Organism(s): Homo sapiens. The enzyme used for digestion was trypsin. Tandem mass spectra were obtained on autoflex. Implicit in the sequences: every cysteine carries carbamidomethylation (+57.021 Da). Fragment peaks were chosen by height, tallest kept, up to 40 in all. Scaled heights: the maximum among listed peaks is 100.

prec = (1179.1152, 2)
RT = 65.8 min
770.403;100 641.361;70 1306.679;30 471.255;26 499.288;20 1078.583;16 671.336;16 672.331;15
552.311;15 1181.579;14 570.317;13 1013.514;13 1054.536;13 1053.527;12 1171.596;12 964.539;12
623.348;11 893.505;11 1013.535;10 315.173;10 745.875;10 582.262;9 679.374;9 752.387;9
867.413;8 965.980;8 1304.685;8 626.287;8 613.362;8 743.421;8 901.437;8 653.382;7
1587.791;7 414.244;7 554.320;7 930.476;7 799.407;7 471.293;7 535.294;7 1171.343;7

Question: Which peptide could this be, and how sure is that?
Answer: VSQIAAAEPWPENATLYQQLK (prob. 99%)

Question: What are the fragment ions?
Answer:
a5 471.293
b5 499.288
b6-H2O 552.311
b6 570.317
a7 613.362
b7-H2O 623.348
b7 641.361
y5 679.374
y12²⁺ 745.875
b8-H2O 752.387
b8 770.403
y7 893.505
y8 964.539
y18-NH3²⁺ 1013.514
b10 1053.527
b10+i 1054.536
y9 1078.583
y11 1304.685
y13 1587.791

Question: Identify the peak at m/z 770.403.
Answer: The ion observed at m/z 770.403 is b8. It represents the first 8 residues (VSQIAAAE), charge 1+.

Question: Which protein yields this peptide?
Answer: Metaxin-2 (MTX2, O75431), residues 9 to 29.

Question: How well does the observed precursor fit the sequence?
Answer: The calculated m/z is 1179.1104, so the error is +4.0 ppm.

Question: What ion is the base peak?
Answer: mz=770.403; ion=b8; description=the first 8 residues (VSQIAAAE), charge 1+